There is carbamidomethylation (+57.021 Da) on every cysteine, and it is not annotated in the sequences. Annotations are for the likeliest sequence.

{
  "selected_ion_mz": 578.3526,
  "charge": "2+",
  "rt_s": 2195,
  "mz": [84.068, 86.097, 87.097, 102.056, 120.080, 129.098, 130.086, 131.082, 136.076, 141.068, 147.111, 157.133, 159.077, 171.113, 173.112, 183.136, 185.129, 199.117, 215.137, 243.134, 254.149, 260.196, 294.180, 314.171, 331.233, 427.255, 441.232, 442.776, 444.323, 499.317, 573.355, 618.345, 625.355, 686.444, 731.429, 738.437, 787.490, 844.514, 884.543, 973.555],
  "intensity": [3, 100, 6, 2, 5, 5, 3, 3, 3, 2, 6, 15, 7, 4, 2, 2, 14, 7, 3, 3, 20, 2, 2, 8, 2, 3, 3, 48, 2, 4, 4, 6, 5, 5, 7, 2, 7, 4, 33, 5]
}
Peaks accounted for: 147.111 [y1] | 260.196 [y2] | 331.233 [y3] | 573.355 [y5] | 686.444 [y6] | 787.490 [y7] | 884.543 [y8] | 442.776 [y8^2+] | 499.317 [y9^2+] | 159.077 [b2] | 130.086 [y1-NH3] | 141.068 [b2-H2O] | 254.149 [b3-H2O] | 131.082 [a2] | 157.133 [int LA-CO] | 185.129 [int LA] | 215.137 [int TI] | 243.134 [int IE] | 314.171 [int ELA] | 427.255 [int IELA] | 441.232 [int PTIE] | 625.355 [int PTIELA] | 86.097 [imm. L/I] | 102.056 [imm. E]
Hits:
1) ASLPTIELALK	0.99
Elemental formula: C53H94N12O16
Precursor error: -0.4 ppm
Explained intensity: 82%
Observed mass: 1154.691 Da
Order not shown by the fragments: A1-S2, E7-L8

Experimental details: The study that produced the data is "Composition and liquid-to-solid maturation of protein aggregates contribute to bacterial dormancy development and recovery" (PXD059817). The biological source of the sample is Escherichia coli. The sample: material: cells; extract: insoluble protein aggregates (detergent-washed pellet). Enzymatic digestion was performed using trypsin. Mass spectrometer: Q Exactive HF.